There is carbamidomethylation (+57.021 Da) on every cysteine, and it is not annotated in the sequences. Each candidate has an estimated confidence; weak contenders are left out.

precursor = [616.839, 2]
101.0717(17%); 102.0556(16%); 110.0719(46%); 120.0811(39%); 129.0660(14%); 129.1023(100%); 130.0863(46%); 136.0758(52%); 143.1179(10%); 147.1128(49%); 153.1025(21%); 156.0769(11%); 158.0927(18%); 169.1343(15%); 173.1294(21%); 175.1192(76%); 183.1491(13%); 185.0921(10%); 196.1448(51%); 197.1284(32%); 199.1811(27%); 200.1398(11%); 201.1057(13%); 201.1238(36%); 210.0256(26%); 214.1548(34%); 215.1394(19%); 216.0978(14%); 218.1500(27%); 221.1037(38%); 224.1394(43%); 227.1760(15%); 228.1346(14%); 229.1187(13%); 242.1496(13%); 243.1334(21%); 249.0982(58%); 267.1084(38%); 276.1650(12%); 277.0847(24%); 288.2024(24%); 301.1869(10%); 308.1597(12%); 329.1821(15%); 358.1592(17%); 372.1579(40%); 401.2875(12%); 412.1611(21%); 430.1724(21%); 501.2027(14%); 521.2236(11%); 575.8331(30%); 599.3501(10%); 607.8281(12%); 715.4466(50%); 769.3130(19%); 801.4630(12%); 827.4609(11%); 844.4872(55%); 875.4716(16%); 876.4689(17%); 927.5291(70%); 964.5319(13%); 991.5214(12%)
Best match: QLM[+15.9949]EVSQLLR - 0.99
Modified residues: oxidation on M3
Monoisotopic mass: 1231.6595 Da
Cleavages seen: 6 of 9
Source protein: Centrobin (CNTROB, Q8N137)
Organism: Homo sapiens
Explained peaks: 101.0717 (a1), 102.0556 (imm. E), 158.0927 (y1-NH3), 175.1192 (y1), 214.1548 (a2), 224.1394 (b2-H2O), 242.1496 (b2), 288.2024 (y2), 329.1821 (int(SQL)), 372.1579 (b3-NH3), 401.2875 (y3), 501.2027 (b4-NH3), 599.3501 (y5-NH3), 607.8281 (parent-H2O^2), 715.4466 (y6), 827.4609 (y7-NH3), 844.4872 (y7), 927.5291 (y8-CH4SO), 991.5214 (y8)

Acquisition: Source organism: Homo sapiens. Sample details: material: purified centrosomes; extract: centrosome fraction; method: nanoLC-MS/MS, Q Exactive. The digestion used trypsin. The data were collected using HCD fragmentation.